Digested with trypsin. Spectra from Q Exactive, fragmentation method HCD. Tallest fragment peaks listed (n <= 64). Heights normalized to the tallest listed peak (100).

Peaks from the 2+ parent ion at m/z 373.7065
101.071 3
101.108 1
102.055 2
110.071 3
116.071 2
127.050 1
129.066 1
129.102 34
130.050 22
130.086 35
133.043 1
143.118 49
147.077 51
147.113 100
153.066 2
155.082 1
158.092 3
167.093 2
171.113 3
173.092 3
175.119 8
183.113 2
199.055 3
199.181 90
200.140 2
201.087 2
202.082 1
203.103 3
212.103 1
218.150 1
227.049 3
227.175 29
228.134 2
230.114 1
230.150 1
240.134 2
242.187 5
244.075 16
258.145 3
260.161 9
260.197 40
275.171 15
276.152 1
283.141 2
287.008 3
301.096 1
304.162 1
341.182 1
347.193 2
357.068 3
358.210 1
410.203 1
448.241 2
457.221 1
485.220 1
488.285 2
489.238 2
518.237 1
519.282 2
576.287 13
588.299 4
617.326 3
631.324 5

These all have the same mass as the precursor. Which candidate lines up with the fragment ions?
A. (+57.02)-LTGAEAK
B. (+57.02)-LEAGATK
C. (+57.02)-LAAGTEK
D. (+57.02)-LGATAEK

D ((+57.02)-LGATAEK).

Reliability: 90%
Annotated peaks:
m/z 101.108: imm K
m/z 102.055: imm E
m/z 129.102: y1-H2O
m/z 130.086: y1-NH3
m/z 143.118: a1
m/z 147.113: y1
m/z 171.113: b1
m/z 200.140: a2
m/z 212.103: int(GAT-H2O)
m/z 228.134: b2
m/z 230.114: int(GAT)
m/z 258.145: y2-H2O
m/z 276.152: y2
m/z 347.193: y3
m/z 448.241: y4
m/z 519.282: y5